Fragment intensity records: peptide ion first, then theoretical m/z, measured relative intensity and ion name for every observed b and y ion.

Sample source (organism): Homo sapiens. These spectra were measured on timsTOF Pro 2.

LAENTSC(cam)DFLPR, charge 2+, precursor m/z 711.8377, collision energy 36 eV
272.172 | 32 "y2"
314.171 | 83 "b3"
385.256 | 60 "y3"
529.262 | 86 "b5"
532.324 | 79 "y4"
807.382 | 70 "y6"
894.414 | 14 "y7"
995.461 | 48 "y8"
1038.420 | 51 "b9"
1109.504 | 51 "y9"
1309.584 | 100 "y11"

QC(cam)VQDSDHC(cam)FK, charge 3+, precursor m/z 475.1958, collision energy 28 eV
294.181 | 65 "y2"
296.139 | 100 "y4(2+)"
454.212 | 74 "y3"
516.224 | 74 "b4"
591.271 | 54 "y4"
631.250 | 84 "b5"
793.330 | 95 "y6"
908.357 | 69 "y7"

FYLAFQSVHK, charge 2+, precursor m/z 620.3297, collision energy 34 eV
284.172 | 15 "y2"
311.139 | 32 "b2"
383.240 | 14 "y3"
424.223 | 23 "b3"
470.272 | 18 "y4"
495.260 | 19 "b4"
598.331 | 36 "y5"
642.329 | 8 "b5"
745.399 | 27 "y6"
770.387 | 8 "b6"
816.436 | 70 "y7"
929.520 | 100 "y8"
1092.584 | 8 "y9"
1093.547 | 18 "b9"

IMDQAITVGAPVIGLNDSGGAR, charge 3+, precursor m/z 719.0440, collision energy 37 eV
245.132 | 6 "b2"
246.156 | 9 "y2"
303.178 | 5 "y3"
360.159 | 6 "b3"
360.199 | 6 "y4"
395.196 | 9 "y8(2+)"
423.707 | 6 "y9(2+)"
447.231 | 35 "y5"
480.249 | 15 "y10(2+)"
488.217 | 10 "b4"
559.254 | 22 "b5"
562.258 | 30 "y6"
578.309 | 24 "y12(2+)"
613.828 | 11 "y13(2+)"
642.339 | 6 "y14(2+)"
672.339 | 15 "b6"
676.301 | 71 "y7"
691.873 | 5 "y15(2+)"
742.397 | 2 "y16(2+)"
773.386 | 10 "b7"
789.385 | 27 "y8"
798.939 | 4 "y17(2+)"
846.406 | 100 "y9"
872.455 | 13 "b8"
929.476 | 20 "b9"
959.490 | 34 "y10"
1000.513 | 5 "b10"
1058.559 | 12 "y11"
1097.566 | 3 "b11"
1155.612 | 1 "y12"
1196.634 | 5 "b12"
1226.649 | 4 "y13"
1283.670 | 4 "y14"
1366.740 | 2 "b14"
1382.739 | 2 "y15"
1483.786 | 3 "y16"

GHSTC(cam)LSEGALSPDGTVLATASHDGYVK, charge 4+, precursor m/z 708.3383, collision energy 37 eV
246.181 | 48 "y2"
282.120 | 50 "b3"
372.161 | 70 "b7(2+)"
465.193 | 49 "b9(2+)"
466.266 | 54 "y4"
489.238 | 66 "y9(2+)"
500.711 | 51 "b10(2+)"
543.198 | 58 "b5"
557.253 | 43 "b11(2+)"
581.293 | 27 "y5"
581.299 | 52 "y11(2+)"
600.769 | 64 "b12(2+)"
630.833 | 52 "y12(2+)"
649.296 | 51 "b13(2+)"
656.282 | 41 "b6"
681.357 | 41 "y13(2+)"
709.867 | 46 "y14(2+)"
718.352 | 41 "y6"
743.314 | 88 "b7"
805.384 | 67 "y7"
815.907 | 100 "y16(2+)"
859.423 | 45 "y17(2+)"
872.357 | 37 "b8"
876.421 | 4 "y8"
915.965 | 54 "y18(2+)"
929.378 | 33 "b9"
977.469 | 43 "y9"
979.995 | 37 "y20(2+)"
1000.415 | 43 "b10"
1044.516 | 40 "y21(2+)"
1048.506 | 34 "y10"
1113.499 | 27 "b11"
1125.526 | 19 "b23(2+)"
1161.590 | 37 "y11"
1200.531 | 46 "b12"
1418.727 | 41 "y14"

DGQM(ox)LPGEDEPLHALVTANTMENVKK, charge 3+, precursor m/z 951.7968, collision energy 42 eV
301.114 | 62 "b3"
374.276 | 50 "y3"
448.150 | 100 "b4"
488.319 | 19 "y4"
561.234 | 76 "b5"
568.292 | 23 "y10(2+)"
617.827 | 74 "y11(2+)"
658.286 | 30 "b6"
674.369 | 64 "y12(2+)"
748.402 | 10 "y6"
778.417 | 29 "y14(2+)"
810.372 | 56 "b15(2+)"
844.351 | 46 "b8"
883.485 | 36 "y16(2+)"
948.006 | 36 "y17(2+)"
963.493 | 32 "y8"
1005.520 | 47 "y18(2+)"
1034.530 | 35 "y9"
1098.552 | 64 "y20(2+)"
1135.578 | 28 "y10"
1147.078 | 55 "y21(2+)"
1203.620 | 34 "y22(2+)"
1234.646 | 32 "y11"
1277.138 | 22 "y23(2+)"
1506.653 | 33 "b14"

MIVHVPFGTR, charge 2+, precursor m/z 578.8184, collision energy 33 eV
344.200 | 68 "b3"
480.257 | 25 "y4"
481.259 | 59 "b4"
577.309 | 100 "y5"
580.328 | 59 "b5"
676.378 | 81 "y6"
677.380 | 33 "b6"
813.437 | 48 "y7"
824.449 | 31 "b7"
912.505 | 41 "y8"
1025.589 | 39 "y9"

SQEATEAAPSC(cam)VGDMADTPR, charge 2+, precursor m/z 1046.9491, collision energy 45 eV
517.225 | 89 "b5"
559.283 | 84 "y5"
646.268 | 45 "b6"
690.324 | 92 "y6"
717.305 | 100 "b7"
788.342 | 68 "b8"
862.372 | 85 "y8"
961.441 | 69 "y9"
1305.556 | 79 "y12"

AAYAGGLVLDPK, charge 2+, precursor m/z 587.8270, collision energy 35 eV
244.166 | 19 "y2"
306.145 | 29 "b3"
359.193 | 29 "y3"
377.182 | 16 "b4"
434.203 | 15 "b5"
472.277 | 21 "y4"
491.225 | 6 "b6"
571.345 | 12 "y5"
604.309 | 16 "b7"
684.429 | 13 "y6"
703.377 | 4 "b8"
741.451 | 25 "y7"
798.472 | 100 "y8"
869.509 | 44 "y9"
1032.572 | 8 "y10"

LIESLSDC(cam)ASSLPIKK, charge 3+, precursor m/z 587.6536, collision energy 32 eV
275.208 | 47 "y2"
485.345 | 100 "y4"
502.284 | 67 "y9(2+)"
598.429 | 47 "y5"
603.313 | 50 "y11(2+)"
685.461 | 47 "y6"
703.371 | 40 "y13(2+)"
767.893 | 88 "y14(2+)"
772.493 | 36 "y7"
824.435 | 47 "y15(2+)"
843.530 | 40 "y8"
1003.560 | 30 "y9"

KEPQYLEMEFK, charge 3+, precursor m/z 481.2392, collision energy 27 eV
294.181 | 32 "y2"
323.663 | 54 "b5(2+)"
398.699 | 63 "y6(2+)"
423.224 | 43 "y3"
483.256 | 30 "b4"
554.264 | 43 "y4"
646.320 | 49 "b5"
683.307 | 100 "y5"
759.404 | 44 "b6"
796.391 | 88 "y6"
959.454 | 27 "y7"

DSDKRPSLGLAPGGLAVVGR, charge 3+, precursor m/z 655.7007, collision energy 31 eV
331.209 | 33 "y3"
413.251 | 100 "y9(2+)"
448.769 | 38 "y10(2+)"
478.743 | 34 "b9(2+)"
501.314 | 27 "y5"
535.285 | 9 "b10(2+)"
570.804 | 55 "b11(2+)"
671.420 | 23 "y7"
728.441 | 41 "y8"
760.457 | 25 "y16(2+)"
768.412 | 39 "b16(2+)"
824.504 | 18 "y17(2+)"
825.494 | 64 "y9"
867.481 | 14 "b18(2+)"
896.531 | 16 "y10"
899.458 | 40 "b8"
956.480 | 22 "b9"
1066.637 | 21 "y12"
1069.564 | 16 "b10"
1140.601 | 11 "b11"

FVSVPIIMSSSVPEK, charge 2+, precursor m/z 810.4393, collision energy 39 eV
247.144 | 71 "b2"
334.176 | 53 "b3"
433.245 | 71 "b4"
643.381 | 58 "b6"
733.373 | 68 "y7"
864.413 | 15 "y8"
977.497 | 56 "y9"
1090.581 | 26 "y10"
1187.634 | 100 "y11"
1286.702 | 70 "y12"
1373.734 | 52 "y13"